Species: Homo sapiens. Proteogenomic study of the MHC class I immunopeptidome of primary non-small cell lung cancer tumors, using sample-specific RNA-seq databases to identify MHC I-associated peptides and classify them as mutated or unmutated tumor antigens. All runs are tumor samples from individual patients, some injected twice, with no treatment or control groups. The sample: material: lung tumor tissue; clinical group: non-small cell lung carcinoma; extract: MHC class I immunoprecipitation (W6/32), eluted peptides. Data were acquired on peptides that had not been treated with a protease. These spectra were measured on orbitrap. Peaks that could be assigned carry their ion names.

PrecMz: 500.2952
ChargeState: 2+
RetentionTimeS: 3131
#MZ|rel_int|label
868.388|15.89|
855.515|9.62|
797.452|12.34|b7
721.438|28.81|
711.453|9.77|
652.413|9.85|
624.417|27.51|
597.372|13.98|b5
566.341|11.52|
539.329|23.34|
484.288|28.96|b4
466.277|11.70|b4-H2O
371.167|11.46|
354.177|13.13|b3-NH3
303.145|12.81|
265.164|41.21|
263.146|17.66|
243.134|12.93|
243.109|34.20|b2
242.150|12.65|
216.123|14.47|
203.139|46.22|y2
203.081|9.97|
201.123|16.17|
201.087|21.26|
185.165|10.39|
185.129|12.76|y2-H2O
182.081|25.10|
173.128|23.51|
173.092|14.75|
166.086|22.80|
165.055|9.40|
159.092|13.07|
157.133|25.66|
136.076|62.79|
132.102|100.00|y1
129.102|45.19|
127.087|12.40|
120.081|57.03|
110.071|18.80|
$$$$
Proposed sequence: NQKLLAEAL
How sure: 99%
Other candidates: none in contention
Cleavages seen: 5 of 8
Measured neutral mass: 998.576 Da
Order taken from the database: N1-Q2, K3-L4, A6-E7